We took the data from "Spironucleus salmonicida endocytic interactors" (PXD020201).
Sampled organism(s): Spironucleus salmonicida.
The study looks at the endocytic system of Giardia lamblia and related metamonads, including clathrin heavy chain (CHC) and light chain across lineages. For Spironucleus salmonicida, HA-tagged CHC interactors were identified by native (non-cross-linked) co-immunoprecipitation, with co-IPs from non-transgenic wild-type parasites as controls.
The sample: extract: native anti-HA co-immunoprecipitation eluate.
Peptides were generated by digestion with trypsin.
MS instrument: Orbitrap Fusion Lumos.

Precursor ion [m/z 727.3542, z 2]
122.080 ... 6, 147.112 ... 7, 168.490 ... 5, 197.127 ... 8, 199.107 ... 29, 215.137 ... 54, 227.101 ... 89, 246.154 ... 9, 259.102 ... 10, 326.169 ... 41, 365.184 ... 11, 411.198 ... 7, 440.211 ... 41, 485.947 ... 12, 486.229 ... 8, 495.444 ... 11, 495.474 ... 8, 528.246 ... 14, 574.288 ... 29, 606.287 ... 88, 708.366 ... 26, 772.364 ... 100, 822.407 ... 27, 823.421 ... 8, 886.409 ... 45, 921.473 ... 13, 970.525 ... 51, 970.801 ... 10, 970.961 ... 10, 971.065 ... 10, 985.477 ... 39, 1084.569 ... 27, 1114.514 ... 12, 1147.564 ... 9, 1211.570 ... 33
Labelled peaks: y1 +K (147.112), y3 +AM[+15.9949] (365.184), y4 +Y (528.246), y6 +PF (772.364), y7 +N (886.409), y8 +V (985.477), y9 +E (1114.514), y10 +P (1211.570), y10^2 (606.287), y6-CH4SO (708.366), y7-CH4SO (822.407), y8-CH4SO (921.473), y10-CH4SO (1147.564), y10-CH4SO^2 (574.288), a2 (215.137), int(PE-CO) (199.107), int(PE) (227.101), int(PEV) (326.169), int(PEVN) (440.211)
First choice: ELPEVNPFYAM[+15.9949]K [0.99]
Theoretical neutral mass: 1452.6959 Da | Backbone bonds with an ion: 8 of 11 | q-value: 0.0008 | Protein: ornithine decarboxylase (SS50377_14207, V6LPI9) | Residues: 55-66 | Residues whose order the peaks leave open: E1-L2, P7-F8, A10-M11